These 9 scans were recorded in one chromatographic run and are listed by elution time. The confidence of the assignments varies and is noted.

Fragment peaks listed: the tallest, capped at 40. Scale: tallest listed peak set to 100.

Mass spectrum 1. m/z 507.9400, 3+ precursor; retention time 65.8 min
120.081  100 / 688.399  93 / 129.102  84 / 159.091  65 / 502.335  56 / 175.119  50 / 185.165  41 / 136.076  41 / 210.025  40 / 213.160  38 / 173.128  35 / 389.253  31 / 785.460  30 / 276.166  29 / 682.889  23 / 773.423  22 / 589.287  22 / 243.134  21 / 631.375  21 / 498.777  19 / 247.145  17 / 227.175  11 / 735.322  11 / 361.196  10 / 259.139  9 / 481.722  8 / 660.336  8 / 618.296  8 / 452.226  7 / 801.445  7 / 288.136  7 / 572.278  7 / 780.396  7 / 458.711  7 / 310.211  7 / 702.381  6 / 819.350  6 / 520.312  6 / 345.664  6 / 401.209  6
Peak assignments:
- 175.12: y1 +R
- 276.17: y2 +T
- 389.25: y3 +I
- 502.34: y4 +L
- 631.38: y5 +E
- 688.40: y6 +G
- 735.32: b6
- 259.14: y2-NH3
- 120.08: imm(F)
Sequences that fit:
1. FQKDESVGELITR [probable, 90%]
Modifications: none; Bonds covered: 7 of 12

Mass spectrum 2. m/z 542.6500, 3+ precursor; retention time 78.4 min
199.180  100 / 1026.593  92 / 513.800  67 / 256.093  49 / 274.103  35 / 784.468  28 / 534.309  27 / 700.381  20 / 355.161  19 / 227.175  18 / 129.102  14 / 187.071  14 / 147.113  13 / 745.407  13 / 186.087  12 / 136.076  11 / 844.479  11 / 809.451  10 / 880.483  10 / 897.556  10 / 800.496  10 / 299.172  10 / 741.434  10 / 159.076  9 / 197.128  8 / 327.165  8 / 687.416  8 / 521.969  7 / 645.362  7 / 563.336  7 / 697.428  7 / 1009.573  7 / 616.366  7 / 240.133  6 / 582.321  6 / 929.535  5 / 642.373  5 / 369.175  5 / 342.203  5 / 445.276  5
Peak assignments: none made
Sequences that fit: not identified

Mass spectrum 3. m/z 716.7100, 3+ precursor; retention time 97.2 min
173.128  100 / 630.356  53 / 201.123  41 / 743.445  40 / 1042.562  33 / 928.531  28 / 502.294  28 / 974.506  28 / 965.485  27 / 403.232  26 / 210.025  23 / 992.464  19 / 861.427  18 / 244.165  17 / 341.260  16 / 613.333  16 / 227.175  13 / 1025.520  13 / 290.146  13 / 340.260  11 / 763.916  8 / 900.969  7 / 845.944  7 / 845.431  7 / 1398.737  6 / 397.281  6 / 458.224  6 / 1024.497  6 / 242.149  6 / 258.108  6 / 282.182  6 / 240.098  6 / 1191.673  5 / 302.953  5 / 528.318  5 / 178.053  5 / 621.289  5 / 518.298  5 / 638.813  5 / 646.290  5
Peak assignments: none made
Sequences that fit: unknown

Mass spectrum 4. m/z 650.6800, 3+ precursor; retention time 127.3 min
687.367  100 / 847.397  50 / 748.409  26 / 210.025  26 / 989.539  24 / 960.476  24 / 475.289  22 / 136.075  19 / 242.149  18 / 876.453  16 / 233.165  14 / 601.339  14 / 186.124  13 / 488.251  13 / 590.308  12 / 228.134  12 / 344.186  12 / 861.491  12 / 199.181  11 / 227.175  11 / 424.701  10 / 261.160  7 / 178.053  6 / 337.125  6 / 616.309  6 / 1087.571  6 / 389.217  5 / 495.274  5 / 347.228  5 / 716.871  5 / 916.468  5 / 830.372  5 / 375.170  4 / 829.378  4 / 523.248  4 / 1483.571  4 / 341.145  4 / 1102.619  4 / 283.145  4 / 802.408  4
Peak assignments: none made
Sequences that fit: none found

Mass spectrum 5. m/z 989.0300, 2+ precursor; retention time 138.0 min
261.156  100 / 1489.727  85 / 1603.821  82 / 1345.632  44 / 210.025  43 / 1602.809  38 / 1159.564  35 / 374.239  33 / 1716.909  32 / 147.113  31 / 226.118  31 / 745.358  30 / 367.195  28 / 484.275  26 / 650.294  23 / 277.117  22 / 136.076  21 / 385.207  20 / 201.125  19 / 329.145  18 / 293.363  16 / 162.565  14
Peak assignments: none made
Sequences that fit: no reliable match

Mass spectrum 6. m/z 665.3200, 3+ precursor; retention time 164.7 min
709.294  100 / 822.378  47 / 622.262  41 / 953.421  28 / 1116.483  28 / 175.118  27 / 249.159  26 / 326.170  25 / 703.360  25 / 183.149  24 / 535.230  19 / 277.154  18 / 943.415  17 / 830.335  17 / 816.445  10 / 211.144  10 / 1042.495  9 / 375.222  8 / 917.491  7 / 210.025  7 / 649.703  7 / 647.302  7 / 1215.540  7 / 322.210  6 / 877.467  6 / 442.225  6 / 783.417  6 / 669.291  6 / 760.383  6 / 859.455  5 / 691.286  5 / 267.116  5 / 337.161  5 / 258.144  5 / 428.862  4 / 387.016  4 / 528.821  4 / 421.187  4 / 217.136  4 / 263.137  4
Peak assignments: none made
Sequences that fit: not identified

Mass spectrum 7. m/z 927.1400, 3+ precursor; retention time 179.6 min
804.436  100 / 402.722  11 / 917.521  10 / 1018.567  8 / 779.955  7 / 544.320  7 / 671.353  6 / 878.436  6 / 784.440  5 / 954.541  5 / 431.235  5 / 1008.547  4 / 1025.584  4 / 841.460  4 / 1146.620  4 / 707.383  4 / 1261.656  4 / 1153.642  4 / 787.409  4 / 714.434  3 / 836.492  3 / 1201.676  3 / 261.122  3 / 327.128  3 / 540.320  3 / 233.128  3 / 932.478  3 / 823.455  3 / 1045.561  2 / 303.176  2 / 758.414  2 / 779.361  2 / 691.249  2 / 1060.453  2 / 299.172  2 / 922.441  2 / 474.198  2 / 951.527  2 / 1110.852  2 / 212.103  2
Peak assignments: none made
Sequences that fit: none found

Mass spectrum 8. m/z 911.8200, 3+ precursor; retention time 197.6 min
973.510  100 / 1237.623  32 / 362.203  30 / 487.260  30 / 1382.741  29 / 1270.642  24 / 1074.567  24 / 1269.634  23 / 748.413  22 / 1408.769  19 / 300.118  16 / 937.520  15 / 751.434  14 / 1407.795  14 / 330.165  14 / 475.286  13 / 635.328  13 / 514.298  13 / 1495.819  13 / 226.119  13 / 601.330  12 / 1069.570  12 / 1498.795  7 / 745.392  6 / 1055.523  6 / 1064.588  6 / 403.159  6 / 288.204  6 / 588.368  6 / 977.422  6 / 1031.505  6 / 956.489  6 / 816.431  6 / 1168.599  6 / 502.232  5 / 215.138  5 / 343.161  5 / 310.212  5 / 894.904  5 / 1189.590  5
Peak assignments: none made
Sequences that fit: unidentified
A peptide near this m/z would explain some peaks: LLNEVEMAEMEENEMWYLISQK/3 at m/z 910.42, with y3 362.20, y4 475.29, y5 588.37, y6 751.43, y7 937.52

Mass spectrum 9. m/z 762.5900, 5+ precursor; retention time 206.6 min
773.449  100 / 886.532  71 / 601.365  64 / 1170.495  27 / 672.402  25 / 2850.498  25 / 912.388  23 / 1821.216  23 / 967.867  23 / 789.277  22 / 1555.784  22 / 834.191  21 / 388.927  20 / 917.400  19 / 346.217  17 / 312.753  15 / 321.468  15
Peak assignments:
- 601.37: y5
- 672.40: y6 +A
- 773.45: y7 +T
- 886.53: y8 +I
Sequences that fit:
1. AISQIQEYVDYYGGSGVQHIALNTSDIITAIEALR [possible, 60%]

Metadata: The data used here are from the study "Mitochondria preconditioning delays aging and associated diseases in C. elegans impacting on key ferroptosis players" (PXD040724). Source species: Caenorhabditis elegans. The study asks whether mild iron depletion, through frataxin silencing or the iron chelator bipyridine, protects C. elegans against hypoxia-, age- and proteotoxicity-induced neuromuscular decline, possibly by counteracting ferroptosis. Proteomics of worm lysates was used to examine the mechanism. About 4000 worms per sample lysed with a TissueLyser II, in-solution tryptic digestion, micro-SPE clean-up, LC-MS/MS on a Q Exactive. Conditions of this sample: material: whole worms; extract: tryptic digest of worm lysate. Cleaved with trypsin. The instrument in this experiment was Q Exactive.